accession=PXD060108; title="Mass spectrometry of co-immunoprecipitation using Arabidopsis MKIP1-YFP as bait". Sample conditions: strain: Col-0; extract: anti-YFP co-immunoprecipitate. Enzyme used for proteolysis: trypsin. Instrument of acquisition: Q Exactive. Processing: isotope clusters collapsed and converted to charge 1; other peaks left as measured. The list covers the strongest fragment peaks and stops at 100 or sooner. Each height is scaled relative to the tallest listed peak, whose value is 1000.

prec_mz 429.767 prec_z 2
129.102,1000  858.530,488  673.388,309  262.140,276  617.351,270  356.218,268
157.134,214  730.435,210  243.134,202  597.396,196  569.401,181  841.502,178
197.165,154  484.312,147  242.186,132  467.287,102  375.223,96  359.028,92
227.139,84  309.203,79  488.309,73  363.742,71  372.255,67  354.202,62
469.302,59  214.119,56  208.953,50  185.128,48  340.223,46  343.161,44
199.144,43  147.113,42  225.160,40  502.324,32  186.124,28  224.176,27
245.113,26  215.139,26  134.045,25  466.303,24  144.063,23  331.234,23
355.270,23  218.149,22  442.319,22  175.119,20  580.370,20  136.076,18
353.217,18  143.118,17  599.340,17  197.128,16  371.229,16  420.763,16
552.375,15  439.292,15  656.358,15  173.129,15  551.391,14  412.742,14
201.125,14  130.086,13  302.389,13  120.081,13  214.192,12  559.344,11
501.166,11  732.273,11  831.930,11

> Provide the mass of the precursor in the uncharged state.
The neutral mass is 857.519 Da, from (m/z − 1.00728) × 2.

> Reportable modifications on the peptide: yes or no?
The answer is no.

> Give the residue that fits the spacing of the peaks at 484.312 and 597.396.
Delta = 113.084; match: leucine or isoleucine (L/I) (residue mass 113.084).

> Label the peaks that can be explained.
134.045,y1
214.192,a2
224.176,b2-H2O
225.160,b2-NH3
242.186,b2
245.113,y2-NH3
262.140,y2
353.217,b3-H2O
354.202,b3-NH3
355.270,int(LLK)
356.218,int(LEL)
371.229,b3
375.223,y3
420.763,parent-H2O++
466.303,b4-H2O
467.287,b4-NH3
469.302,int(LELL)
484.312,b4
488.309,y4
569.401,a5
580.370,b5-NH3
597.396,b5
599.340,y5-H2O
617.351,y5
730.435,y6
858.530,parent

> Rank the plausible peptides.
KLELLKD (0.90); KIEILKD (0.05)
These differ only by I and L, which have the same mass.